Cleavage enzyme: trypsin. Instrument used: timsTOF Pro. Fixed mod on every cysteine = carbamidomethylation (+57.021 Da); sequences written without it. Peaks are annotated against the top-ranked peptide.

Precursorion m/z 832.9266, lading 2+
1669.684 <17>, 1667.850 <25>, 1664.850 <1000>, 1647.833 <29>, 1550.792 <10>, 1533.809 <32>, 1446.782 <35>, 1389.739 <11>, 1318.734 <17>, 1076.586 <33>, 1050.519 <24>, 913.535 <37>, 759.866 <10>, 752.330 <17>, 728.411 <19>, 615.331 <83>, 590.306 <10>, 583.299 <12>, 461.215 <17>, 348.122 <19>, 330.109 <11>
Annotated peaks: y5 at 615.33; y6 at 728.41; y8 at 913.54; y9 at 1076.59; y12 at 1446.78; y13 at 1533.81; b3 at 348.12; b4 at 461.22; b6 at 752.33; b9 at 1050.52; b13 2+ at 759.87; b3-H2O at 330.11; precursor at 1664.85
Suggested sequence: MSELQYGKIPELEK
Est. probability: 99%
Mods: none
Chemical formula: C74H121N17O24S
Monoisotopic mass: 1663.8491 Da
Backbone bonds with an ion: 9 of 13